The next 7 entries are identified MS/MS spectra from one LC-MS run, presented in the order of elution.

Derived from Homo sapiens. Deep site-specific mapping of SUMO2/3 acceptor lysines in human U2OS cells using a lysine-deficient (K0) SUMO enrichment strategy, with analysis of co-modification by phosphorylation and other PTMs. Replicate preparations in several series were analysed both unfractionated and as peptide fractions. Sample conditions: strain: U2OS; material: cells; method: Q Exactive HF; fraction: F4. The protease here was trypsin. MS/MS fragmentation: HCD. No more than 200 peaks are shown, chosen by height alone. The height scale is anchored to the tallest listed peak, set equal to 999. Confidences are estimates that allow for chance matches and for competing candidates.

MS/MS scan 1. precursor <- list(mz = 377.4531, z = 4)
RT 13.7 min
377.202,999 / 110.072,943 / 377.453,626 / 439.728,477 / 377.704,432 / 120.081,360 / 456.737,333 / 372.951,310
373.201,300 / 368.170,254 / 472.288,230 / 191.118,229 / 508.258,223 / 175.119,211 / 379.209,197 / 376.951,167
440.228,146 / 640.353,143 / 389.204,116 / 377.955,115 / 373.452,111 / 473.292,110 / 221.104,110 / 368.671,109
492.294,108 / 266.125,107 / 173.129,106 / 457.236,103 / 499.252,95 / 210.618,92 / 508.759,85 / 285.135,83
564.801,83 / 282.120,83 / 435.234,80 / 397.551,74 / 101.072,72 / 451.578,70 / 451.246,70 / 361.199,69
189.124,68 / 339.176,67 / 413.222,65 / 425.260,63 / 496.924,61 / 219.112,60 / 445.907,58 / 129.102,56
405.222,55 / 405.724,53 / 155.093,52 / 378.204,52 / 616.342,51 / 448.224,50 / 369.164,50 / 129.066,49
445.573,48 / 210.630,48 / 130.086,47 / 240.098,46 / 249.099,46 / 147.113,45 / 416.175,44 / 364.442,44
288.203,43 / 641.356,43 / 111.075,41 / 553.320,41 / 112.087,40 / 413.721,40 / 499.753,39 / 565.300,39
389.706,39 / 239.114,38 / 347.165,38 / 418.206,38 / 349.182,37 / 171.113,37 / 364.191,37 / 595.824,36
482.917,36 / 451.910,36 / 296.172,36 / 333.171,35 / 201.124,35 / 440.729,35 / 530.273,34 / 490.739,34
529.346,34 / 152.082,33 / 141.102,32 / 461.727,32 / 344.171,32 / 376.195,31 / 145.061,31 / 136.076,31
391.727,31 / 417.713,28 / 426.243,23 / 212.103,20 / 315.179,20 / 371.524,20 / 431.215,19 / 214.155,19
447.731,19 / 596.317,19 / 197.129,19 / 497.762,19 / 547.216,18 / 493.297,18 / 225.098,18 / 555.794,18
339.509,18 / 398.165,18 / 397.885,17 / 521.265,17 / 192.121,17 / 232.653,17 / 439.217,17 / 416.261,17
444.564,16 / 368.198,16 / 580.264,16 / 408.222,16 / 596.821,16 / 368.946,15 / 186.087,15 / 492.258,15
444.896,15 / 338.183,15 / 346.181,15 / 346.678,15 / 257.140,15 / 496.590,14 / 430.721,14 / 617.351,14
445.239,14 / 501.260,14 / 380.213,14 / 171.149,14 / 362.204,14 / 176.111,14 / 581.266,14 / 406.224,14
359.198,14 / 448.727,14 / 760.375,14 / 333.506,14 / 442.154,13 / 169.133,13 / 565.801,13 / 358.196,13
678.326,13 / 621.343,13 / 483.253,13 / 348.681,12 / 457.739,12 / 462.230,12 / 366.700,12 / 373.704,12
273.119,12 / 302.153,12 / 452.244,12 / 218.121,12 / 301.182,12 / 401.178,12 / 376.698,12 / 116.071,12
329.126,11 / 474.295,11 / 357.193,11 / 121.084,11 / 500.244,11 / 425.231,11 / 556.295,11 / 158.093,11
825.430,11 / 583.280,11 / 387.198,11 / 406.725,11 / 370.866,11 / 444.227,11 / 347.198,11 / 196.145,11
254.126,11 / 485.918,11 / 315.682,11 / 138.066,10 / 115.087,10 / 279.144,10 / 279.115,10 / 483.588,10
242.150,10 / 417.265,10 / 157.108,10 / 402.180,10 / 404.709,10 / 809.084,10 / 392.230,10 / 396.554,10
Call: HQIIHTGERPYR, 0.99
PTMs: none | Monoisotopic mass: 1505.7851 Da | Error: -1.2 ppm | Protein's organism: Homo sapiens | Precursor neutral mass: 1505.783 Da | Residues whose order the peaks leave open: H1-Q2, G7-E8
Peak labels: 101.072 [Q immonium] | 110.072 [H immonium] | 111.075 [H immonium 13C] | 112.087 [R-NH3 immonium] | 136.076 [Y immonium] | 157.108 [y1-H2O] | 158.093 [y1-NH3] | 175.119 [y1] | 214.155 [int(QI-CO)] | 218.121 [y3²⁺] | 221.104 [int(HT-H2O)] | 239.114 [int(HT)] | 242.150 [int(QI)] | 249.099 [b2-NH3] | 266.125 [b2] | 296.172 [y4²⁺] | 315.179 [b5²⁺] | 315.682 [b5²⁺ 13C] | 338.183 [y2] | 339.176 [y8³⁺] | 339.509 [y8³⁺ 13C] | 357.193 [b6-NH3²⁺] | 358.196 [b9³⁺] | 361.199 [b3-H2O] | 362.204 [b3-H2O 13C] | 372.951 [parent-H2O⁴⁺] | 373.201 [parent-NH3⁴⁺] | 373.452 [parent-NH3⁴⁺ 13C] | 373.704 [parent-NH3⁴⁺ 13C2] | 377.453 [parent⁴⁺] | 377.704 [parent⁴⁺ 13C] | 377.955 [parent⁴⁺ 13C2] | 378.204 [parent⁴⁺ 13C3] | 379.209 [b3] | 380.213 [b3 13C] | 389.204 [y6²⁺] | 389.706 [y6²⁺ 13C] | 418.206 [y3-NH3] | 430.721 [y7-H2O²⁺] | 431.215 [y7-NH3²⁺] | 435.234 [y3] | 439.728 [y7²⁺] | 440.228 [int(GERP)] | 492.294 [b4] | 493.297 [b4 13C] | 499.252 [y8-H2O²⁺] | 499.753 [y8-H2O²⁺ 13C] | 508.258 [y8²⁺] | 508.759 [y8²⁺ 13C] | 555.794 [y9-H2O²⁺] | 556.295 [y9-H2O²⁺ 13C] | 564.801 [y9²⁺] | 565.300 [y9²⁺ 13C] | 565.801 [y9²⁺ 13C2] | 621.343 [y10²⁺] | 760.375 [y6-NH3]

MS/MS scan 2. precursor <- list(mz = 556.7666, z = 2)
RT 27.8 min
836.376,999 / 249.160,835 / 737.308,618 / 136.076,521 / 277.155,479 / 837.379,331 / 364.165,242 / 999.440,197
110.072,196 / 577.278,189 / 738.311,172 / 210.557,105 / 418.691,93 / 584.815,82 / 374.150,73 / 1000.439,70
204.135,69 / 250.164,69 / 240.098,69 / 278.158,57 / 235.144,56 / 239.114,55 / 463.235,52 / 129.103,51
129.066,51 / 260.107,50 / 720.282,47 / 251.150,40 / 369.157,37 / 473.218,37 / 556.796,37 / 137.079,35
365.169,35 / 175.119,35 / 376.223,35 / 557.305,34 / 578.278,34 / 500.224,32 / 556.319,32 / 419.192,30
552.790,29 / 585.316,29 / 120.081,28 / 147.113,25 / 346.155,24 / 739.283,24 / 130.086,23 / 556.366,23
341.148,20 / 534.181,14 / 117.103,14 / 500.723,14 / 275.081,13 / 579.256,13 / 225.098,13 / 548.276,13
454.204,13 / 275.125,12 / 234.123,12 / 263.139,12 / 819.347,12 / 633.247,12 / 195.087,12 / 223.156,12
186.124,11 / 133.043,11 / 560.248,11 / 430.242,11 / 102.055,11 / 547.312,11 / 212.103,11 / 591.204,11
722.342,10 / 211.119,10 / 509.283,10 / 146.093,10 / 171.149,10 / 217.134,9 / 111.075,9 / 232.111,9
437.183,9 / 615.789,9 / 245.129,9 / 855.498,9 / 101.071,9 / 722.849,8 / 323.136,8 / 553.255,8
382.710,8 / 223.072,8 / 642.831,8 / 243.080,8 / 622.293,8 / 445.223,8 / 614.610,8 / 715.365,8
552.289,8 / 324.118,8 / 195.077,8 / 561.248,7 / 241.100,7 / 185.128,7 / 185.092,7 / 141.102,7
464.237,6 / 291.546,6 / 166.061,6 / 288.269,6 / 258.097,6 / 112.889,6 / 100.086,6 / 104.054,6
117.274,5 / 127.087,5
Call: LYVC[Carbamidomethyl]NVC[Carbamidomethyl]GK, 0.99
PTMs: carbamidomethylation on C4 and carbamidomethylation on C7 | Monoisotopic mass: 1111.5154 Da | Error: +2.9 ppm | Protein's organism: Homo sapiens | Precursor neutral mass: 1111.519 Da | Residues whose order the peaks leave open: none
Peak labels: 129.103 [y1-H2O] | 130.086 [y1-NH3] | 133.043 [C(cam) immonium] | 136.076 [Y immonium] | 137.079 [Y immonium 13C] | 147.113 [y1] | 186.124 [y2-H2O] | 204.135 [y2] | 232.111 [int(VC[Carbamidomethyl]-CO)] | 235.144 [int(YV-CO)] | 249.160 [a2] | 250.164 [a2 13C] | 260.107 [int(VC[Carbamidomethyl])] | 263.139 [int(YV)] | 275.081 [int(C[Carbamidomethyl]N)] | 277.155 [b2] | 278.158 [b2 13C] | 346.155 [y3-H2O] | 364.165 [y3] | 365.169 [y3 13C] | 369.157 [y6²⁺] | 374.150 [int(VC[Carbamidomethyl]N)] | 376.223 [b3] | 418.691 [y7²⁺] | 419.192 [y7²⁺ 13C] | 445.223 [y4-H2O] | 463.235 [y4] | 464.237 [y4 13C] | 473.218 [int(VC[Carbamidomethyl]NV)] | 500.224 [y8²⁺] | 500.723 [y8²⁺ 13C] | 534.181 [int(C[Carbamidomethyl]NVC[Carbamidomethyl])] | 560.248 [y5-NH3] | 561.248 [y5-NH3 13C] | 577.278 [y5] | 578.278 [y5 13C] | 720.282 [y6-NH3] | 737.308 [y6] | 738.311 [y6 13C] | 819.347 [y7-NH3] | 836.376 [y7] | 837.379 [y7 13C] | 999.440 [y8] | 1000.439 [y8 13C]

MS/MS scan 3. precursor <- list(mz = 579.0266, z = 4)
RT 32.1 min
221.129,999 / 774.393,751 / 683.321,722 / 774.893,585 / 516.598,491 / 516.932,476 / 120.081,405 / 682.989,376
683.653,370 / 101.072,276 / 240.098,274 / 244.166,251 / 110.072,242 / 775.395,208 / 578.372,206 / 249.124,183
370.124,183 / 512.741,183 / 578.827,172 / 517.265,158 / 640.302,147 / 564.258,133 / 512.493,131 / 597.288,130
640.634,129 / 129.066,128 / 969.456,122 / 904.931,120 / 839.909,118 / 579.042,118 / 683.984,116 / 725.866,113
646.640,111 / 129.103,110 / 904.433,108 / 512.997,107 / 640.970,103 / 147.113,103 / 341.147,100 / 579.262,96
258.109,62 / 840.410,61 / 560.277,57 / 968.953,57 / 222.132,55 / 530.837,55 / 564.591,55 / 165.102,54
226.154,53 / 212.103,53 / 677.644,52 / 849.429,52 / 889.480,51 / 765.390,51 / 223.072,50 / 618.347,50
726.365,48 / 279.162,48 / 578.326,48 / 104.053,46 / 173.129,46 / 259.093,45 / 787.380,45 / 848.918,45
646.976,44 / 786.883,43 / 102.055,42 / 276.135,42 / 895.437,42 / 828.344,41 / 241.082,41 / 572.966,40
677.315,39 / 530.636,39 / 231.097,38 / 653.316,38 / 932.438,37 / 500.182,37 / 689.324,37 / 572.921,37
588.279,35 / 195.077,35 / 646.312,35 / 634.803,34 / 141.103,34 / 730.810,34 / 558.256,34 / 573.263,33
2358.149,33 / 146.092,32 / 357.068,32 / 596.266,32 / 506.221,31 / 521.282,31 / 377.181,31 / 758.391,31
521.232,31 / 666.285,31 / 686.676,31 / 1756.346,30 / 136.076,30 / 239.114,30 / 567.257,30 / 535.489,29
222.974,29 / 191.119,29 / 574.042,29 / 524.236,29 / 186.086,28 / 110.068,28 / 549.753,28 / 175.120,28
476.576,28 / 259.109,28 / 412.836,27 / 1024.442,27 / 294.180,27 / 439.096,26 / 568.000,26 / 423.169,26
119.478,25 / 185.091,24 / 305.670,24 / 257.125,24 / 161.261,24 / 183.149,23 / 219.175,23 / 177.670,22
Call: TFQEEMPPRPC[Carbamidomethyl]GGHASSSLPK, 0.90
PTMs: carbamidomethylation on C11 | Monoisotopic mass: 2312.0678 Da | Error: +4.1 ppm | Protein's organism: Homo sapiens | Precursor neutral mass: 2312.077 Da | Residues whose order the peaks leave open: T1-F2, P8-A15, S16-L19
Peak labels: 101.072 [Q immonium] | 102.055 [E immonium] | 104.053 [M immonium] | 110.072 [H immonium] | 120.081 [F immonium] | 129.103 [y1-H2O] | 147.113 [y1] | 221.129 [a2] | 222.132 [a2 13C] | 226.154 [y2-H2O] | 231.097 [int(EE-CO)] | 240.098 [int(QE-H2O)] | 241.082 [int(EE-H2O)] | 244.166 [y2] | 249.124 [b2] | 258.109 [int(QE)] | 259.093 [int(EE)] | 276.135 [int(FQ)] | 377.181 [b3] | 506.221 [b4] | 516.598 [y15³⁺] | 516.932 [y15³⁺ 13C] | 517.265 [y15³⁺ 13C2] | 549.753 [b9-H2O²⁺] | 560.277 [y16³⁺] | 618.347 [y6] | 646.312 [y18³⁺] | 725.866 [y14²⁺] | 726.365 [y14²⁺ 13C] | 765.390 [y15-H2O²⁺] | 774.393 [y15²⁺] | 774.893 [y15²⁺ 13C] | 775.395 [y15²⁺ 13C2] | 839.909 [y16²⁺] | 840.410 [y16²⁺ 13C] | 895.437 [y17-H2O²⁺] | 904.433 [y17²⁺] | 904.931 [y17²⁺ 13C] | 968.953 [y18²⁺] | 969.456 [y18²⁺ 13C]

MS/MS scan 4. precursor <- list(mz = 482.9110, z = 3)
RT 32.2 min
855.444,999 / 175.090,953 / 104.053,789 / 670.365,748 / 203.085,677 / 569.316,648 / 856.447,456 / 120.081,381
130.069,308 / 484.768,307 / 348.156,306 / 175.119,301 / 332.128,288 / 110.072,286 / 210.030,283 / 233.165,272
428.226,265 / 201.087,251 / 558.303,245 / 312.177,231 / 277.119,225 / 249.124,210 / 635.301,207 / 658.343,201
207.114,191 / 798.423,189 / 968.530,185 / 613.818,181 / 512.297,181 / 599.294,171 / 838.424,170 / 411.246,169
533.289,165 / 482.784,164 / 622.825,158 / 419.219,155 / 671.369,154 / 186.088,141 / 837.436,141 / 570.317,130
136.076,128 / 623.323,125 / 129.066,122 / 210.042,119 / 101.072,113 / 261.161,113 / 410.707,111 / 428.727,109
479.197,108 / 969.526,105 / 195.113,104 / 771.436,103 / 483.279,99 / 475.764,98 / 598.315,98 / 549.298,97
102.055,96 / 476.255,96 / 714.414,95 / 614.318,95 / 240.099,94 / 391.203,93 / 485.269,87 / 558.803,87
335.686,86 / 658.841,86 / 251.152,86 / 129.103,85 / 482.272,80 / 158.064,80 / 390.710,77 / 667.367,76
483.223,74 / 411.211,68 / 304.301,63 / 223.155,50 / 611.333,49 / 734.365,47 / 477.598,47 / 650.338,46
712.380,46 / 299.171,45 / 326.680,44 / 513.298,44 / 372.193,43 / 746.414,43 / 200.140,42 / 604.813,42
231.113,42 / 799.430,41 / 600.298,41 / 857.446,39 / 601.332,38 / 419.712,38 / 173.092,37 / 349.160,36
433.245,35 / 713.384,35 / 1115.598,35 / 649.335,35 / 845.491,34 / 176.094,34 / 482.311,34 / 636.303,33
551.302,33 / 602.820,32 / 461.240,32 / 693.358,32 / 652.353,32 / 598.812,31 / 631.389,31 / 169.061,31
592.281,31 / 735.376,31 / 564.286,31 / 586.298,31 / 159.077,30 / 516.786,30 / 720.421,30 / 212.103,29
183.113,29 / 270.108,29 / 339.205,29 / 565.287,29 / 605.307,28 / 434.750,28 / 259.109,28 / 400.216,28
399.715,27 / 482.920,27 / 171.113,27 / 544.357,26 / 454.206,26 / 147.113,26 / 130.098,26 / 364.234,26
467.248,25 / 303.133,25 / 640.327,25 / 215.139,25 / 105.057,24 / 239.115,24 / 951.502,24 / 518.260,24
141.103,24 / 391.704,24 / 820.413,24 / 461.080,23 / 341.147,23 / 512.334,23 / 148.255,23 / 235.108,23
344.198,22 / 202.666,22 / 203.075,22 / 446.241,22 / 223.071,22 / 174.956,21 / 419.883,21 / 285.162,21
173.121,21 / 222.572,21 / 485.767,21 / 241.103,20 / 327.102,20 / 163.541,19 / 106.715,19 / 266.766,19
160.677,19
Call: MAEFIGQTGTVHR, 0.99
PTMs: none | Monoisotopic mass: 1445.7085 Da | Error: +1.8 ppm | Protein's organism: Homo sapiens | Precursor neutral mass: 1445.711 Da | Residues whose order the peaks leave open: none
Peak labels: 101.072 [Q immonium] | 102.055 [E immonium] | 104.053 [M immonium] | 105.057 [M immonium 13C] | 110.072 [H immonium] | 120.081 [F immonium] | 159.077 [int(TG)] | 171.113 [int(IG)] | 173.092 [int(AE-CO)] | 175.090 [a2] | 175.119 [y1] | 176.094 [a2 13C] | 186.088 [int(GQ)] | 201.087 [int(AE)] | 203.085 [b2] | 233.165 [int(FI-CO)] | 249.124 [int(EF-CO)] | 259.109 [int(EF-H2O)] | 261.161 [int(FI)] | 277.119 [int(EF)] | 285.162 [y5²⁺] | 299.171 [int(IGQ)] | 312.177 [y2] | 326.680 [y6-H2O²⁺] | 332.128 [b3] | 335.686 [y6²⁺] | 348.156 [int(AEF)] | 349.160 [int(AEF) 13C] | 390.710 [y7-H2O²⁺] | 391.203 [y7-NH3²⁺] | 391.704 [y7-NH3²⁺ 13C] | 399.715 [y7²⁺] | 400.216 [y7²⁺ 13C] | 411.246 [y3] | 419.219 [y8-H2O²⁺] | 419.712 [y8-NH3²⁺] | 428.226 [y8²⁺] | 428.727 [y8²⁺ 13C] | 446.241 [int(FIGQ)] | 461.240 [int(AEFI)] | 475.764 [y9-H2O²⁺] | 476.255 [y9-NH3²⁺] | 479.197 [b4] | 484.768 [y9²⁺] | 485.269 [y9²⁺ 13C] | 485.767 [y9²⁺ 13C2] | 512.297 [y4] | 513.298 [y4 13C] | 549.298 [y10-H2O²⁺] | 551.302 [y5-H2O] | 558.303 [y10²⁺] | 558.803 [y10²⁺ 13C] | 564.286 [a5] | 569.316 [y5] | 570.317 [y5 13C] | 592.281 [b5] | 613.818 [y11-H2O²⁺] | 614.318 [y11-H2O²⁺ 13C] | 622.825 [y11²⁺] | 623.323 [y11²⁺ 13C] | 649.335 [y12-H2O²⁺] | 652.353 [y6-H2O] | 658.343 [y12²⁺] | 658.841 [y12²⁺ 13C] | 670.365 [y6] | 671.369 [y6 13C] | 798.423 [y7] | 799.430 [y7 13C] | 837.436 [y8-H2O] | 838.424 [y8-NH3] | 855.444 [y8] | 856.447 [y8 13C] | 857.446 [y8 13C2] | 951.502 [y9-NH3] | 968.530 [y9] | 969.526 [y9 13C] | 1115.598 [y10]

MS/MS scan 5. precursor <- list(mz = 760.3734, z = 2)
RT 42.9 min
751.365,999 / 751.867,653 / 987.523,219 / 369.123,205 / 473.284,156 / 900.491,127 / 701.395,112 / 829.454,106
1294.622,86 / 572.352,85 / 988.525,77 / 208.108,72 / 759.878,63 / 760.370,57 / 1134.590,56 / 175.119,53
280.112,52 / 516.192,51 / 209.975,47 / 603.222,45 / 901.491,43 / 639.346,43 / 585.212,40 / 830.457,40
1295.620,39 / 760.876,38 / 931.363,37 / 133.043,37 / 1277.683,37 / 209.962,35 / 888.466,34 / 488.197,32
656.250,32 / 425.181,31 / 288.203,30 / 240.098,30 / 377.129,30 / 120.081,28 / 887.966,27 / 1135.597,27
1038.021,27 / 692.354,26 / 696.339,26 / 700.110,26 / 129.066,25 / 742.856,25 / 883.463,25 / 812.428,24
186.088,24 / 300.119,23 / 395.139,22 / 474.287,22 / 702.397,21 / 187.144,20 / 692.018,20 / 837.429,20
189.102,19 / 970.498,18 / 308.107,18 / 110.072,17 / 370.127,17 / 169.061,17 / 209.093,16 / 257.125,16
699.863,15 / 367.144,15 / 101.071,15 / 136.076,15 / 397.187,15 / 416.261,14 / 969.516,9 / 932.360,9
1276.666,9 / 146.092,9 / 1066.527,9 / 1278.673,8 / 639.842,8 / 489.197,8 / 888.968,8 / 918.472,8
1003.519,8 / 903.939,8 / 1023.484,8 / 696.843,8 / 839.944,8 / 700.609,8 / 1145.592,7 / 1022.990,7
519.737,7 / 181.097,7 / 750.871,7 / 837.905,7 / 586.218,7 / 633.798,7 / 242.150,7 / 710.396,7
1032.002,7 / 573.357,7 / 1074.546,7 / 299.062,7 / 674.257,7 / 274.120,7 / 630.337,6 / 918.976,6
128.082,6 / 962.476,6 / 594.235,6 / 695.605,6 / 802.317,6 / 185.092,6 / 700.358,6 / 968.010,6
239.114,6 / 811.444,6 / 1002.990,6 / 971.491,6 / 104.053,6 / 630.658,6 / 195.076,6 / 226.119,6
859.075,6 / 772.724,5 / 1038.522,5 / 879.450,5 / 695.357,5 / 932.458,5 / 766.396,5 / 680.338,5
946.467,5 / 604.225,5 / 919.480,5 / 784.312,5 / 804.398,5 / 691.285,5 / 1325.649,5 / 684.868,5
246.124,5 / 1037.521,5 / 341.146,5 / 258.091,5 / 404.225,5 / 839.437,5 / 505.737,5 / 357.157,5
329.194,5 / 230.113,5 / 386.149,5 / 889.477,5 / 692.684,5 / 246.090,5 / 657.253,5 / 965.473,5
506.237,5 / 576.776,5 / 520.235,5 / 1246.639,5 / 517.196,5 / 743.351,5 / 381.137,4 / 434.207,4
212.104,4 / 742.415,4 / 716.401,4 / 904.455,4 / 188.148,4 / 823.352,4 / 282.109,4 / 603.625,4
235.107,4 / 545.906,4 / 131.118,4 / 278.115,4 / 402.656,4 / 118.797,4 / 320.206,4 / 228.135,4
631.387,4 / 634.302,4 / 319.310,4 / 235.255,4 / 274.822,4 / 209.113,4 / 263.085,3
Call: QPC[Carbamidomethyl]FSAQEVGQLR, 0.99
PTMs: carbamidomethylation on C3 | Monoisotopic mass: 1518.7249 Da | Error: +4.8 ppm | Protein's organism: Homo sapiens | Precursor neutral mass: 1518.732 Da | Residues whose order the peaks leave open: none
Peak labels: 101.071 [a1] | 120.081 [F immonium] | 133.043 [C(cam) immonium] | 175.119 [y1] | 186.088 [int(GQ)] | 208.108 [b2-H2O] | 209.093 [b2-NH3] | 209.113 [b2-H2O 13C] | 226.119 [b2] | 235.107 [int(FS)] | 242.150 [int(QL)] | 258.091 [int(PC[Carbamidomethyl])] | 280.112 [int(C[Carbamidomethyl]F-CO)] | 288.203 [y2] | 308.107 [int(C[Carbamidomethyl]F)] | 369.123 [b3-NH3] | 370.127 [b3-NH3 13C] | 377.129 [int(C[Carbamidomethyl]FS-H2O)] | 386.149 [b3] | 395.139 [int(C[Carbamidomethyl]FS)] | 416.261 [y3] | 434.207 [int(FSAQ)] | 473.284 [y4] | 474.287 [y4 13C] | 516.192 [b4-NH3] | 517.196 [b4-NH3 13C] | 572.352 [y5] | 573.357 [y5 13C] | 603.222 [b5-NH3] | 604.225 [b5-NH3 13C] | 674.257 [b6-NH3] | 691.285 [b6] | 696.339 [y12²⁺] | 696.843 [y12²⁺ 13C] | 701.395 [y6] | 702.397 [y6 13C] | 751.365 [parent-H2O²⁺] | 751.867 [parent-H2O²⁺ 13C] | 760.370 [parent²⁺] | 760.876 [parent²⁺ 13C] | 802.317 [b7-NH3] | 811.444 [y7-H2O] | 812.428 [y7-NH3] | 829.454 [y7] | 830.457 [y7 13C] | 883.463 [y8-NH3] | 900.491 [y8] | 901.491 [y8 13C] | 931.363 [b8-NH3] | 932.360 [b8-NH3 13C] | 969.516 [y9-H2O] | 970.498 [y9-NH3] | 987.523 [y9] | 988.525 [y9 13C] | 1134.590 [y10] | 1135.597 [y10 13C] | 1294.622 [y11] | 1295.620 [y11 13C]

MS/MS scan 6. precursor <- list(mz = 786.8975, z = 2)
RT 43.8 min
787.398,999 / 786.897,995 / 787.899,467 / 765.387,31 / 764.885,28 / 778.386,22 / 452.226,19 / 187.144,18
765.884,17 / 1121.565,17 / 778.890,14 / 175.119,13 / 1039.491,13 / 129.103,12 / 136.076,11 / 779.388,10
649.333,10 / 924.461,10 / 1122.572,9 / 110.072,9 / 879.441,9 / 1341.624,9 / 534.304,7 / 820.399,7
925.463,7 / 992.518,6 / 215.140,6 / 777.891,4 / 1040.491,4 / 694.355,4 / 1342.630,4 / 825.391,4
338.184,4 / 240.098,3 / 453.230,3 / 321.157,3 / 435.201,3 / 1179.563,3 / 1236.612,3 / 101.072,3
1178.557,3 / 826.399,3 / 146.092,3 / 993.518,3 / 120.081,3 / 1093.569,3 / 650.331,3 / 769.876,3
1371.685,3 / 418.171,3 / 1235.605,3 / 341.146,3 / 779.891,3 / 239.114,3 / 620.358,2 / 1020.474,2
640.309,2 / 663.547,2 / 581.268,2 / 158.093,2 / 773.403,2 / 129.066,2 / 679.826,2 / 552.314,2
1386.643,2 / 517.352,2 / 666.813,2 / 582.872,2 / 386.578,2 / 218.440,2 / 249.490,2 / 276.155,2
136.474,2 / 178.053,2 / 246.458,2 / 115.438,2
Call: TLYRDVMLENYR, 0.99
PTMs: none | Monoisotopic mass: 1571.7766 Da | Error: +2.4 ppm | Precursor neutral mass: 1571.780 Da | Residues whose order the peaks leave open: T1-L2, Y3-R4
Peak labels: 136.076 [Y immonium] | 158.093 [y1-NH3] | 175.119 [y1] | 187.144 [a2] | 215.140 [b2] | 321.157 [y2-NH3] | 338.184 [y2] | 435.201 [y3-NH3] | 452.226 [y3] | 453.230 [y3 13C] | 534.304 [b4] | 581.268 [y4] | 649.333 [b5] | 650.331 [b5 13C] | 679.826 [y10²⁺] | 694.355 [y5] | 777.891 [parent-H2O²⁺] | 778.386 [parent-NH3²⁺] | 778.890 [parent-NH3²⁺ 13C] | 779.388 [parent-NH3²⁺ 13C2] | 779.891 [parent-NH3²⁺ 13C3] | 786.897 [parent²⁺] | 787.398 [parent²⁺ 13C] | 787.899 [parent²⁺ 13C2] | 825.391 [y6] | 826.399 [y6 13C] | 879.441 [b7] | 924.461 [y7] | 925.463 [y7 13C] | 992.518 [b8] | 993.518 [b8 13C] | 1039.491 [y8] | 1040.491 [y8 13C] | 1093.569 [a9] | 1121.565 [b9] | 1122.572 [b9 13C] | 1178.557 [y9-NH3] | 1179.563 [y9-NH3 13C] | 1235.605 [b10] | 1236.612 [b10 13C] | 1341.624 [y10-NH3] | 1342.630 [y10-NH3 13C]

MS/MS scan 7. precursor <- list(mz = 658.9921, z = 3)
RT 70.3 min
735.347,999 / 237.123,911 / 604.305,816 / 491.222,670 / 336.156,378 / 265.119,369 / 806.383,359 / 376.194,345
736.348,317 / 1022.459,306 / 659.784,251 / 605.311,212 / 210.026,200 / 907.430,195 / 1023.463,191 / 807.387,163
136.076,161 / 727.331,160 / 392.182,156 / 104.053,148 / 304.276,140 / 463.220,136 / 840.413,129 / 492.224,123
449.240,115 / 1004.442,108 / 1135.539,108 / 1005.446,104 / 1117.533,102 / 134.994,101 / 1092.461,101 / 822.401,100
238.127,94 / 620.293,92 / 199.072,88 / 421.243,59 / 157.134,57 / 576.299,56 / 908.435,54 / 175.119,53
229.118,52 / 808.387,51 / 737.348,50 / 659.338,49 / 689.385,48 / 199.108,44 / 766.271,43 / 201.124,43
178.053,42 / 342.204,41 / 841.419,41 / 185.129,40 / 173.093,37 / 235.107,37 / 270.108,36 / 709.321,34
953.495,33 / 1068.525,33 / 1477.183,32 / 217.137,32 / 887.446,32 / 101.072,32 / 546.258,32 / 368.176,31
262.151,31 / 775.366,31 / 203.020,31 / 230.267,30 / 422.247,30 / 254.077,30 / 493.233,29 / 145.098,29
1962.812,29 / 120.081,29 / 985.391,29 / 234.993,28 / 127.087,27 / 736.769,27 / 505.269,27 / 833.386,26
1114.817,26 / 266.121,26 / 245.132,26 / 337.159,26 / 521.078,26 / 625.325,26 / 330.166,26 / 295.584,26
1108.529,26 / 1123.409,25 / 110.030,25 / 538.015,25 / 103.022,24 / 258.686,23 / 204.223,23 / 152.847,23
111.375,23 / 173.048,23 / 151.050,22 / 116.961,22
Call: TYAIYDLLDTAMIN[Deamidated]NSR, 0.98
PTMs: deamidation on N14 | Monoisotopic mass: 1973.9404 Da | Error: +7.1 ppm | Protein's organism: Homo sapiens | Precursor neutral mass: 1973.954 Da | Residues whose order the peaks leave open: T1-Y2, Y5-D6
Peak labels: 104.053 [M immonium] | 136.076 [Y immonium] | 145.098 [int(TA-CO)] | 157.134 [int(AI-CO)] | 173.093 [int(TA)] | 175.119 [y1] | 185.129 [int(AI)] | 201.124 [int(DL-CO)] | 217.137 [int(MI-CO)] | 229.118 [int(DL)] | 235.107 [int(YA)] | 237.123 [a2] | 238.127 [a2 13C] | 245.132 [int(MI)] | 262.151 [y2] | 265.119 [b2] | 266.121 [b2 13C] | 330.166 [int(LDT)] | 336.156 [b3] | 337.159 [b3 13C] | 342.204 [int(DLL)] | 368.176 [y6²⁺] | 376.194 [y3] | 392.182 [int(IYD)] | 421.243 [a4] | 422.247 [a4 13C] | 449.240 [b4] | 463.220 [int(AIYD)] | 491.222 [y4] | 492.224 [y4 13C] | 505.269 [int(IYDL)] | 604.305 [y5] | 605.311 [y5 13C] | 709.321 [b6-H2O] | 727.331 [b6] | 735.347 [y6] | 736.348 [y6 13C] | 737.348 [y6 13C2] | 806.383 [y7] | 807.387 [y7 13C] | 808.387 [y7 13C2] | 822.401 [b7-H2O] | 840.413 [b7] | 841.419 [b7 13C] | 907.430 [y8] | 908.435 [y8 13C] | 953.495 [b8] | 1004.442 [y9-H2O] | 1005.446 [y9-H2O 13C] | 1022.459 [y9] | 1023.463 [y9 13C] | 1068.525 [b9] | 1117.533 [y10-H2O] | 1135.539 [y10]